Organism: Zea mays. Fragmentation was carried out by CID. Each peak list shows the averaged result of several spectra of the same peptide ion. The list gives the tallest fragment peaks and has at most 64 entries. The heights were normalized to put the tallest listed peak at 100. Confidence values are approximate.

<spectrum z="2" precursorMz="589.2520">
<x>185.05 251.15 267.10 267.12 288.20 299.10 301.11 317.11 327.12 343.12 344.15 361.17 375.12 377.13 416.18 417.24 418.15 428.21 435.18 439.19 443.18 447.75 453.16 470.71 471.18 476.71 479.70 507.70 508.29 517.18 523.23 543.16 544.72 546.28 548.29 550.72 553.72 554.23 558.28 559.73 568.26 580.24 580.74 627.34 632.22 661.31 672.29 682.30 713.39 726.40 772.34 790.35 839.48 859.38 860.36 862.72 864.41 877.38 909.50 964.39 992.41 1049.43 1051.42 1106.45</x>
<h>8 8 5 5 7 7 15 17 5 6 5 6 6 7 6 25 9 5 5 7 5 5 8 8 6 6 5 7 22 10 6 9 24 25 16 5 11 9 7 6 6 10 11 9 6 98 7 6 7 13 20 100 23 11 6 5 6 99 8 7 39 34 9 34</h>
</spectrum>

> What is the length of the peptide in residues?
Residues: 11.

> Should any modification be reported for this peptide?
No, none to report.

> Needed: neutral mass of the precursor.
Take the m/z, subtract 1.00728, multiply what remains by 2, and you get 1176.489 Da.

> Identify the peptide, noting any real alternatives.
AGGDSEDEEIR (confidence 99%)

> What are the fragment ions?
y2 at 288.20; y3 at 417.24; y4 at 546.28; y5 at 661.31; y6 at 790.35; y7 at 877.38; y7^2 at 439.19; y8 at 992.41; y9 at 1049.43; y10 at 1106.45; b4 at 301.11; b6 at 517.18; b7 at 632.22; y6-H2O at 772.34; y7-H2O at 859.38; y7-NH3 at 860.36; y10-H2O^2 at 544.72; p-H2O^2 at 580.24; p-NH3^2 at 580.74; internal GGDS at 317.11

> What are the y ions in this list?
y2, y3, y4, y5, y6, y7, y8, y9 and y10.

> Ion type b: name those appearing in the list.
b4, b6 and b7.